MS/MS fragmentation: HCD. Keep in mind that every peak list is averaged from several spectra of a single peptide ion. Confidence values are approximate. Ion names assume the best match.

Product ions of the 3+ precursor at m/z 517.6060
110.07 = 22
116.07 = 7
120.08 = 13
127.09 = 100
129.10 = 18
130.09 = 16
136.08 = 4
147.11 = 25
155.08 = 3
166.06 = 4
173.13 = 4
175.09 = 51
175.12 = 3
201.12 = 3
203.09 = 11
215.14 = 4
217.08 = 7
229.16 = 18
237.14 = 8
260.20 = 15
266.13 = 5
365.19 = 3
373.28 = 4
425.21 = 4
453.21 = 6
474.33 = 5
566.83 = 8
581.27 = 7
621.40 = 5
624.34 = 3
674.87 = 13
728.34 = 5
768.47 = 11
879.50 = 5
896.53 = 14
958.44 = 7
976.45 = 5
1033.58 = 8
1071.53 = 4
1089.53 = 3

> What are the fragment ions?
y1 147.11, y2 260.20, y3 373.28, y4 474.33, y5 621.40, y6 768.47, y7 896.53, y8 1033.58, y9(2+) 566.83, y10(2+) 624.34, y11(2+) 674.87, b2 203.09, y1-18 129.10, y1-17 130.09, y4-17(2+) 229.16, y7-17 879.50, a2 175.09, TL internal 215.14, TD internal 217.08, VH internal 237.14, HQ internal 266.13, VHQ internal 365.19, TDVH internal 453.21, imm H 110.07, imm F 120.08

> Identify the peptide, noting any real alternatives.
  AMTDVHQFFTLLK, probability 99%

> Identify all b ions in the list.
b2.

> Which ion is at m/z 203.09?
Ion: b2. m/z: 203.09. Corresponds to the first 2 residues (AM), charge 1+.

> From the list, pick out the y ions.
y1, y2, y3, y4, y5, y6, y7, y8, y9, y10 and y11.